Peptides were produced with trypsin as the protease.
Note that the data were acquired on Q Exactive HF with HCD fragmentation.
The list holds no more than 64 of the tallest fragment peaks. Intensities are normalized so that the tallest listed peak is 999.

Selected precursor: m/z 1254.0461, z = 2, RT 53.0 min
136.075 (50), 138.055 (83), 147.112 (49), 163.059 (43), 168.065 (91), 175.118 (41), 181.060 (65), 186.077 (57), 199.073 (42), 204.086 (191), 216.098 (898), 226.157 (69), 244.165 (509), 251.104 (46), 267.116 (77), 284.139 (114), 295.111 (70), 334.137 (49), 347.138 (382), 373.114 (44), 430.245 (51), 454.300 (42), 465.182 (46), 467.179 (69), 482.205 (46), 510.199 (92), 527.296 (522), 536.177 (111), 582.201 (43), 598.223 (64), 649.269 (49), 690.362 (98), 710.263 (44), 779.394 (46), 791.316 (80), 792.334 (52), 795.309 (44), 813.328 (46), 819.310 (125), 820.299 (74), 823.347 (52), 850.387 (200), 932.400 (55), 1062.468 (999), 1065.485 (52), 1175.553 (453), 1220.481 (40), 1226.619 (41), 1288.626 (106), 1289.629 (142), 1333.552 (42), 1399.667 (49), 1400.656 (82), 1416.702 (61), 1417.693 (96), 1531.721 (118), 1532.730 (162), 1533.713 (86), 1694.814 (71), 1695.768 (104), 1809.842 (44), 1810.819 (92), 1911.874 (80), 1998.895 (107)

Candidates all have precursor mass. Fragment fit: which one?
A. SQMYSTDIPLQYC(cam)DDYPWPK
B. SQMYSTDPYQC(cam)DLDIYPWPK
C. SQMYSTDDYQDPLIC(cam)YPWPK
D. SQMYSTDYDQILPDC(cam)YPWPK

The peptide is SQMYSTDYDQILPDC(cam)YPWPK (D). Count of matched b and y ions: 10 for A, 10 for B, 13 for C and 15 for D.

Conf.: secure, 99%
Fragment ions: 147.112: y1 | 244.165: y2 | 430.245: y3 | 527.296: y4 | 690.362: y5 | 850.387: y6 | 1062.468: y8 | 1175.553: y9 | 1288.626: y10 | 1416.702: y11 | 1531.721: y12 | 1809.842: y14 | 216.098: b2 | 347.138: b3 | 510.199: b4 | 226.157: y2-H2O | 1399.667: y11-NH3 | 199.073: b2-NH3 | 795.309: b7-H2O | 482.205: a4 | 251.104: int YS | 267.116: int MY-CO | 284.139: int PW | 295.111: int MY | 373.114: int PDC(cam) | 467.179: int YSTD | 536.177: int PDC(cam)Y | 819.310: int PDC(cam)YPW | 136.075: imm(Y) | 1289.629: y10+i | 1532.730: y12+i